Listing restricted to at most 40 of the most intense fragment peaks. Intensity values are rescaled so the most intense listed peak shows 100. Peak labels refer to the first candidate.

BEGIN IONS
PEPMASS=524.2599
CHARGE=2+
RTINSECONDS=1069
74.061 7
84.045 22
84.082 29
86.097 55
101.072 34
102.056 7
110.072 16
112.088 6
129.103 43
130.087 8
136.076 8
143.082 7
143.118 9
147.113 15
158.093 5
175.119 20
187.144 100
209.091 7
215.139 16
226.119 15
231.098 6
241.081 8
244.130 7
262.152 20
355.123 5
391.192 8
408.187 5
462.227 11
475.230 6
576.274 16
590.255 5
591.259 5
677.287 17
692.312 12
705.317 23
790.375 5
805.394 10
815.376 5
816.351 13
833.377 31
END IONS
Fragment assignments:
175.119: y1
262.152: y2
391.192: y3
462.227: y4
576.274: y5
705.317: y6
833.377: y7
215.139: b2
158.093: y1-NH3
816.351: y7-NH3
408.187: y7-H2O 2+
74.061: a1
187.144: a2
84.045: E-H2O immonium
86.097: L/I immonium
101.072: Q immonium
102.056: E immonium
112.088: R-NH3 immonium
Putative peptide: TLQQ(+0.98)NAESR
Certainty: 98%
PTMs: deamidation on Q4
Elemental formula: C41H70N14O18
Calculated monoisotopic mass: 1046.4993 Da
Protein match: BAG family molecular chaperone regulator 2 (BAG2, O95816)
Location: 201-209
Species: Homo sapiens
Observed mass: 1046.505 Da
Stretches of unproven order: T1-L2

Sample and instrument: The sample under study is from Homo sapiens. Sample conditions: material: cell line; strain: HEYA8. Enzyme used for proteolysis: trypsin. How were the ions fragmented? By HCD.